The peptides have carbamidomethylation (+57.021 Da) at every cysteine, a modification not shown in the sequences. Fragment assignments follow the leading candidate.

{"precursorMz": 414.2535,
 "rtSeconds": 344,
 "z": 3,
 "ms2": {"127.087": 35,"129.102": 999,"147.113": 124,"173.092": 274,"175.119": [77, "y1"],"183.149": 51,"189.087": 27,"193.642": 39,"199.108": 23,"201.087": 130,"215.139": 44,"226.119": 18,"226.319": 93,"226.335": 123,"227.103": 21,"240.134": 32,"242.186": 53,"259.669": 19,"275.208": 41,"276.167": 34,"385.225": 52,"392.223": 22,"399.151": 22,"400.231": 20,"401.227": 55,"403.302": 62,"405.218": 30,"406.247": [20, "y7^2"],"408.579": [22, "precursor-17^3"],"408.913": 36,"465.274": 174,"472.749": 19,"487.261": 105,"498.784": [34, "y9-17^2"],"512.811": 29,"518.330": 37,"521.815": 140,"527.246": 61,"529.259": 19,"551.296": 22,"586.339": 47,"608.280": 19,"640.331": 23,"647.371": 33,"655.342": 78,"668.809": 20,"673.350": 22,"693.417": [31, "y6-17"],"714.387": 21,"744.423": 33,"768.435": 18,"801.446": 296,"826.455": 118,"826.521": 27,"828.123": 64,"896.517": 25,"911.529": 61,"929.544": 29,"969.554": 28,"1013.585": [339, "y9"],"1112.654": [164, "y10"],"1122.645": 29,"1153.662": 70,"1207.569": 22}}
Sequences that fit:
- KVTTTPGRKPR - strong
Monoisotopic mass: 1239.7412 Da
Precursor mass error: -2.0 ppm
Bonds covered: 4 of 10
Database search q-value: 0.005
Order taken from the database: T5-P10

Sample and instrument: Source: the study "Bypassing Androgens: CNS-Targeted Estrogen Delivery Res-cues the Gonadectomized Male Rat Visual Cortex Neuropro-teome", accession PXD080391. Organism: Rattus norvegicus. Conditions of this sample: strain: Brown Norway; material: visual cortex; treatment: orchiectomy. Peptides were generated by digestion with trypsin. Spectrometer: Orbitrap Exploris 480.